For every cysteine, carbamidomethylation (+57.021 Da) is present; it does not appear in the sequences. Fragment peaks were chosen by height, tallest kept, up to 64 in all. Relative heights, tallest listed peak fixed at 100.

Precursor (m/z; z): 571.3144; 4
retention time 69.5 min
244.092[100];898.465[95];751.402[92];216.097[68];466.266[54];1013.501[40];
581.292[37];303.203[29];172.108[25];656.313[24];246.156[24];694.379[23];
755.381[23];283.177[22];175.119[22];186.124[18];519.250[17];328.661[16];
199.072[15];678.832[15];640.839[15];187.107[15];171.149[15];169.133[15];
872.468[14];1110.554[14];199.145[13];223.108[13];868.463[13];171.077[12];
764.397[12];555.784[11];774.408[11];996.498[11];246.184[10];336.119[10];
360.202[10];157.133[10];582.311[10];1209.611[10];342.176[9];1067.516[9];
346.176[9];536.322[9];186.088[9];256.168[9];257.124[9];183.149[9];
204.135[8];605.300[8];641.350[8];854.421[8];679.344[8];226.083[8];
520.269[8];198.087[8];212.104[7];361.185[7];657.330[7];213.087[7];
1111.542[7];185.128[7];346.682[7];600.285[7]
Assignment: AANPGKPVGPIAVNQIVHASN[Deamidated]AR
How sure: probable
Modifications: deamidation on N21
Elemental formula: C99H164N32O30
Monoisotopic mass: 2281.2291 Da
Precursor mass error: -0.3 ppm
Intensity explained: 29%
Bond coverage: 13 of 22
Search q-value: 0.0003
From protein: 2-nitropropane dioxygenase (nppD, Q1LRW8)
Position in protein: 71-93
Neutral mass: 2281.228 Da
Peak annotations:
244.092[100] (?);898.465[95] (?);751.402[92] (?);216.097[68] (y(4)-NH3²⁺);466.266[54] (?);1013.501[40] (?);
581.292[37] (?);303.203[29] (?);172.108[25] (?);656.313[24] (y(6));246.156[24] (y(2));694.379[23] (?);
755.381[23] (y(7));283.177[22] (internal-PGK);175.119[22] (y(1));186.124[18] (?);519.250[17] (y(5));328.661[16] (y(6)²⁺);
199.072[15] (?);678.832[15] (?);640.839[15] (y(12)²⁺);187.107[15] (?);171.149[15] (?);169.133[15] (?);
872.468[14] (y(17)²⁺);1110.554[14] (y(10));199.145[13] (?);223.108[13] (?);868.463[13] (y(8));171.077[12] (?);
764.397[12] (?);555.784[11] (y(10)²⁺);774.408[11] (y(15)²⁺);996.498[11] (?);246.184[10] (?);336.119[10] (?);
360.202[10] (?);157.133[10] (?);582.311[10] (?);1209.611[10] (y(11));342.176[9] (internal-VNQ);1067.516[9] (?);
346.176[9] (?);536.322[9] (internal-PGKPVG);186.088[9] (?);256.168[9] (?);257.124[9] (b(3));183.149[9] (?);
204.135[8] (?);605.300[8] (?);641.350[8] (b(20)³⁺);854.421[8] (?);679.344[8] (?);226.083[8] (?);
520.269[8] (?);198.087[8] (?);212.104[7] (?);361.185[7] (y(3));657.330[7] (?);213.087[7] (?);
1111.542[7] (?);185.128[7] (?);346.682[7] (?);600.285[7] (?)

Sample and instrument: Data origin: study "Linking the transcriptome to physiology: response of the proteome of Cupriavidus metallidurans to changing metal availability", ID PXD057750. Taxon: Cupriavidus metallidurans CH34. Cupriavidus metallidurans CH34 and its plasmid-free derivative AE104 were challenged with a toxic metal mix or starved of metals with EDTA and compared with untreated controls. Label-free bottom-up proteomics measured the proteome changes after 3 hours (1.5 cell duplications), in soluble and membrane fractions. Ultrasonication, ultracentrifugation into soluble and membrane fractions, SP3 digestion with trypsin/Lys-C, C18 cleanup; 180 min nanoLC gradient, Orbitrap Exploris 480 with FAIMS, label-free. The sample: medium: Tris-buffered mineral salt medium with sodium gluconate. Digestion was done with trypsin. Acquisition details: instrument Orbitrap Exploris 480, fragmentation HCD.